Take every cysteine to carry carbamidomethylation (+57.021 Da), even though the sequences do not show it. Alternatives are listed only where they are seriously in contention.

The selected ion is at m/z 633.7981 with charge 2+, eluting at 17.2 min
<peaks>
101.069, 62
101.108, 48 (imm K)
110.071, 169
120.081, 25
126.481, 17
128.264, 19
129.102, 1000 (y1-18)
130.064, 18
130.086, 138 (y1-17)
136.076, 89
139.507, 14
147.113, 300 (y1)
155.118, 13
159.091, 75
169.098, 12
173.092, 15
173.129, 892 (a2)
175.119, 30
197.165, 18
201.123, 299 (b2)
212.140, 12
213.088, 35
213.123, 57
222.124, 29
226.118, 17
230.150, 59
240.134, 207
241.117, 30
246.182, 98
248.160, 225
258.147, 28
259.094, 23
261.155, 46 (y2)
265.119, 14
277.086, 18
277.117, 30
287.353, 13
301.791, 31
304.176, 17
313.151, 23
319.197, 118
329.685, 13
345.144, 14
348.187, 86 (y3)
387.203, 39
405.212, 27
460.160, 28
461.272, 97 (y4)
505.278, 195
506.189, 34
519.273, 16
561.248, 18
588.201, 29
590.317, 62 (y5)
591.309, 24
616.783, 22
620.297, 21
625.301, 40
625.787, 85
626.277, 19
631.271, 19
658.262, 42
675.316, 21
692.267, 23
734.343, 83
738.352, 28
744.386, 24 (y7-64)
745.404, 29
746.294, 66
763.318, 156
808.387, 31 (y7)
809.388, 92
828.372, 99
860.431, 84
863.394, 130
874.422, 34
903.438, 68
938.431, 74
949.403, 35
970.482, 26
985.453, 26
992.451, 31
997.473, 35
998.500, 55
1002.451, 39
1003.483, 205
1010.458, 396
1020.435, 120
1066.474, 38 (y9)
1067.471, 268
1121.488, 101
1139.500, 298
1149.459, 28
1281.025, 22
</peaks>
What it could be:
#1 TVEEAM[Oxidation]ELSNK - 99%
Chemical formula: C51H87N13O22S
Precursor mass error: +0.6 ppm
Bonds covered: 7 of 10
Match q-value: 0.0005
From protein: Histidine biosynthesis trifunctional protein (SMACR_02870, A0A8S8ZWA6)
Location: 748-758
Observed mass: 1265.582 Da

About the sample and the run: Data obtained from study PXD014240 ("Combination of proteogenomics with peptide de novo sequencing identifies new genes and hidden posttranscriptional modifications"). Species: Sordaria macrospora. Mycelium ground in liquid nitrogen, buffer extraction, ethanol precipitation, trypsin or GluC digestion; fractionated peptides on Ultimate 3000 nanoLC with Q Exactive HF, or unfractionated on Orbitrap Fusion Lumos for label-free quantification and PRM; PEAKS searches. Experimental condition: strain: R19027 (wild type); genotype: wild type; genome: PRJNA391581; material: mycelium; time: 7 days; medium: BMM liquid medium; method: trypsin digestion, pH 8. Proteolysis: trypsin.